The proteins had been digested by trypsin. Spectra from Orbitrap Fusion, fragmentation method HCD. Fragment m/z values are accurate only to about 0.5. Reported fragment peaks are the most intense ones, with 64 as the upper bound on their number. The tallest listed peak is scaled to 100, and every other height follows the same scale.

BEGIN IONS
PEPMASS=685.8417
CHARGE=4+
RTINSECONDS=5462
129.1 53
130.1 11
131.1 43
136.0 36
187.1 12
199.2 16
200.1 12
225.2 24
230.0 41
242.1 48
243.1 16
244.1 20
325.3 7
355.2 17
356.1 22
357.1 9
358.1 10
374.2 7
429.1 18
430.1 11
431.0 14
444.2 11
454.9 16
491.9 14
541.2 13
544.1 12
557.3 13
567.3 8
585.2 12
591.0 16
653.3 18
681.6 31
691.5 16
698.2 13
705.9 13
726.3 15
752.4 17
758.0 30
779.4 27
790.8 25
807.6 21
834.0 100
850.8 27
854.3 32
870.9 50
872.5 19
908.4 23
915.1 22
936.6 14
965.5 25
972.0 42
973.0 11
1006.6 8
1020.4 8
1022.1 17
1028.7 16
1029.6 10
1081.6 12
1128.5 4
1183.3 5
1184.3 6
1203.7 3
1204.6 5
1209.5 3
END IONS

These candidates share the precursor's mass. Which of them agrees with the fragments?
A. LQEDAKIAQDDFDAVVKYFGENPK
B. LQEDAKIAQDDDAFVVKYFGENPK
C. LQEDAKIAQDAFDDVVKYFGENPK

(C)
Ion matches (b and y): 19 for A, 19 for B and 22 for C.

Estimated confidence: 0.99
Assignments: {"y2": 244.1, "y3": 358.1, "y5": 544.1, "y6": 691.5, "y7": 854.3, "y8^2": 491.9, "y9": 1081.6, "y10^2": 591.0, "y12^2": 705.9, "y13^2": 779.4, "y15^2": 872.5, "y16^2": 936.6, "y17^2": 972.0, "y18^2": 1028.7, "y20^2": 1128.5, "y21^3": 790.8, "y22^3": 834.0, "b2": 242.1, "b5": 557.3, "y1-H2O": 129.1, "y8-NH3": 965.5, "b2-NH3": 225.2, "b20^3 or y20^3": 752.4, "p-H2O^4": 681.6, "imm Y": 136.0}